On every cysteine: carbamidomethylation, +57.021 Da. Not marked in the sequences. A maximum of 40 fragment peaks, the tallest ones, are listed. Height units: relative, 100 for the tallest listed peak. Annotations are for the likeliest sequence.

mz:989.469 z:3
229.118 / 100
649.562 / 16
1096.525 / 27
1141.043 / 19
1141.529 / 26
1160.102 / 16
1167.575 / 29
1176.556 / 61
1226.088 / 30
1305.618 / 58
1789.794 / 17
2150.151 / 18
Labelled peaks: 1096.525 (y9), 1167.575 (y10 +A), 1141.043 (y20++), 1176.556 (y21++ +A), 1226.088 (y22++ +V), 229.118 (b2 +VE)
Proposed peptide: VEEGTVATVGQTIITFDAPGYEDLQFK, carrying a calcium ion in place of two protons (+37.947 Da) at an undetermined site - 40%; or something else - 60%

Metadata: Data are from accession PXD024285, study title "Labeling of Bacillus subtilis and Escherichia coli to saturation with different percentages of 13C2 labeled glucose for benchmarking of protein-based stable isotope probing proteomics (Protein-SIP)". Species listed for the study: Escherichia coli and Bacillus subtilis subsp. subtilis 6051-HGW. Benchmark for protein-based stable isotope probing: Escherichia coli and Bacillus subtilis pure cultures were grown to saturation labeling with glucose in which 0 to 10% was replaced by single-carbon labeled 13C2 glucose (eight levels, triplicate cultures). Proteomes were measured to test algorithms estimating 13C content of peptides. Conditions of this sample: strain: ATCC 6051; material: cells; medium: Bacillus minimal medium with glucose; treatment: glucose-2-13C labeling; dose: 0% 13C2 glucose (natural abundance). The protein sample was treated with trypsin for digestion. Fragmentation was carried out by HCD, with Q Exactive Plus as the instrument.